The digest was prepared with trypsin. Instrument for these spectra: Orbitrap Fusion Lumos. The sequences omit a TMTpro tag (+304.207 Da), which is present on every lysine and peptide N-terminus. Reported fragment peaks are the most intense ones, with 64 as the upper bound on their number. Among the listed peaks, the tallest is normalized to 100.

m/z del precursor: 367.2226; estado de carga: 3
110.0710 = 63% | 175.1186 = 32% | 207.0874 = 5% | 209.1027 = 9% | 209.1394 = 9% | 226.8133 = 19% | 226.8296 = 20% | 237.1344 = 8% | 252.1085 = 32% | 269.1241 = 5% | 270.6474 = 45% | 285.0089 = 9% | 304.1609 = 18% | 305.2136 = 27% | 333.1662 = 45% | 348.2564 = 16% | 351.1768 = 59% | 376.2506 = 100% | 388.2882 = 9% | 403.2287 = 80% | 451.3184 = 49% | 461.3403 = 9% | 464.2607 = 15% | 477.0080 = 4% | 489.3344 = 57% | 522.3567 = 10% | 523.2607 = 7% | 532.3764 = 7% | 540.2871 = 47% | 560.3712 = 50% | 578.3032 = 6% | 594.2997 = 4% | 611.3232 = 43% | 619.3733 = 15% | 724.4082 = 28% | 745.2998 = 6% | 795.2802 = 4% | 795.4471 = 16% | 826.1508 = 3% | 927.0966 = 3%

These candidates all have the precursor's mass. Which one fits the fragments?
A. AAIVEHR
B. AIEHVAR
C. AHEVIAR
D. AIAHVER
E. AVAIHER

D. The matched b and y ions number 6 for A, 5 for B, 3 for C, 10 for D and 4 for E.

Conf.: 99%
Fragment assignments: 175.1186: y1, 304.1609: y2, 403.2287: y3, 540.2871: y4, 270.6474: y4^2+, 611.3232: y5, 724.4082: y6, 376.2506: b1, 489.3344: b2, 560.3712: b3, 523.2607: y4-NH3, 594.2997: y5-NH3, 348.2564: a1, 461.3403: a2, 532.3764: a3, 209.1027: AH internal, 209.1394: HV-CO internal, 237.1344: HV internal, 110.0710: Imm-H, 305.2136: tag ion